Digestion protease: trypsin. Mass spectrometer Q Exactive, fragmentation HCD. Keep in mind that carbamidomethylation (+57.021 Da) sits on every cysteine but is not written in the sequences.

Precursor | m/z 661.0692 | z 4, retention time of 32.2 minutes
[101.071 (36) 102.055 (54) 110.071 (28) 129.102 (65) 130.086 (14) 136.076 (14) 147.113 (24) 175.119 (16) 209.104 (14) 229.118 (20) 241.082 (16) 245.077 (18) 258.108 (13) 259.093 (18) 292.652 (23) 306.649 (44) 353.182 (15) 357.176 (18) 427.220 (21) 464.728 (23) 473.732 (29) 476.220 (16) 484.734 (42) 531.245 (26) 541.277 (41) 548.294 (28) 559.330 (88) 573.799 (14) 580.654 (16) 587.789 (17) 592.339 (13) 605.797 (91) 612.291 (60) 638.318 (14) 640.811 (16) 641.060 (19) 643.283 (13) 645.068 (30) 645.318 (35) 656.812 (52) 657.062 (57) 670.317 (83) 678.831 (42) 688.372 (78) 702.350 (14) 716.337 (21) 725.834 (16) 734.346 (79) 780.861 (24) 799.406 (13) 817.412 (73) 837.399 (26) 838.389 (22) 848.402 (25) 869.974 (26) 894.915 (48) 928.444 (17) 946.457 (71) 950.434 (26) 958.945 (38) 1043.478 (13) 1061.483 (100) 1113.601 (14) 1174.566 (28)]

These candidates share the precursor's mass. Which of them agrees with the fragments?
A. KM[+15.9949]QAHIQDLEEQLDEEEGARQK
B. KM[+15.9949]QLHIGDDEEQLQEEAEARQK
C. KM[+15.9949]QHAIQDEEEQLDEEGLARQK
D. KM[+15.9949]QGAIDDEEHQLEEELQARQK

Chosen: A (KM[+15.9949]QAHIQDLEEQLDEEEGARQK). Matched b and y ion counts: 25 for A, 2 for B, 9 for C and 2 for D.

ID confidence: 99%
Explained peaks: 101.07 is imm Q; 102.06 is imm E; 110.07 is imm H; 129.10 is y1-H2O; 130.09 is y1-NH3; 147.11 is y1; 209.10 is internal-AH; 229.12 is internal-DL; 241.08 is internal-EE-H2O; 245.08 is internal-DE; 258.11 is internal-EQ; 259.09 is internal-EE; 306.65 is b5++; 357.18 is internal-IQD; 427.22 is b7++; 464.73 is y8-H2O++; 473.73 is y8++; 476.22 is b8-NH3++; 484.73 is b8++; 531.25 is y9++; 541.28 is b9++; 548.29 is b5-CH4SO; 559.33 is y5; 587.79 is y10++; 605.80 is b10++; 612.29 is b5; 645.07 is parent-CH4SO++++; 645.32 is parent-CH4SO++++ M+1; 656.81 is parent-NH3++++; 657.06 is parent-NH3++++ M+1; 670.32 is b11++; 688.37 is y6; 716.34 is y12++; 725.83 is b12-NH3++; 734.35 is b12++; 780.86 is y13++; 799.41 is y7-H2O; 817.41 is y7; 837.40 is y14++; 838.39 is y21+++; 848.40 is b14++; 894.92 is y15++; 928.44 is y8-H2O; 946.46 is y8; 958.95 is y16++; 1043.48 is y9-H2O; 1061.48 is y9; 1174.57 is y10